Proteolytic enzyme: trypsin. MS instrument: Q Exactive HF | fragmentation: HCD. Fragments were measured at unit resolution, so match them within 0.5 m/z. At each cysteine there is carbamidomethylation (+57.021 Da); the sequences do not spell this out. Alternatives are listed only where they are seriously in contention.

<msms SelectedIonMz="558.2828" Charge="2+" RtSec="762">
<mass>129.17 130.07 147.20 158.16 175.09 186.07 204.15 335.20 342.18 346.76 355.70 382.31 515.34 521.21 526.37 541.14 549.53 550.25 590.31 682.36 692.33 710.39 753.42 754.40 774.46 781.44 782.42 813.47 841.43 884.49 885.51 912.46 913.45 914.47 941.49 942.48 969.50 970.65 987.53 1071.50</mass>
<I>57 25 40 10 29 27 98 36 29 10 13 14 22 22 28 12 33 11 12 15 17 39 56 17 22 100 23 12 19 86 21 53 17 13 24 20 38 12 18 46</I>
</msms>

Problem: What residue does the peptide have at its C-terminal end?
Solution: Residue: lysine (K).

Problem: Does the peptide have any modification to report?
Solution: No reportable modification.

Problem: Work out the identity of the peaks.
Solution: b2 or y1-18 129.17, y1 147.20, a3 158.16, b3 186.07, y2 204.15, y3 335.20, b4 342.18, b8(2+) 355.70, b6 526.37, precursor-18(2+) 549.53, y6 590.31, a8 682.36, b8-18 692.33, b8 710.39, y8 774.46, b9 781.44, b9 13C 782.42, b10 912.46, a11 941.49, b11 969.50, b11 13C 970.65, y10 987.53

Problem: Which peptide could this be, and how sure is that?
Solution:
#1 AGGRPSPSAMGK - 0.99

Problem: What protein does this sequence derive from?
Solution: La-related protein 4B (LARP4B, Q92615), residues 713 to 724.

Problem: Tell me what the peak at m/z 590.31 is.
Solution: Ion: y6. m/z: 590.31. Corresponds to the last 6 residues (PSAMGK), charge 1+.

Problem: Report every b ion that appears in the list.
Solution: b3, b4, b6, b8, b9, b10 and b11.

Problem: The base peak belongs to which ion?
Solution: m/z: 781.44 | Ion: b9 | Description: the first 9 residues (AGGRPSPSA), charge 1+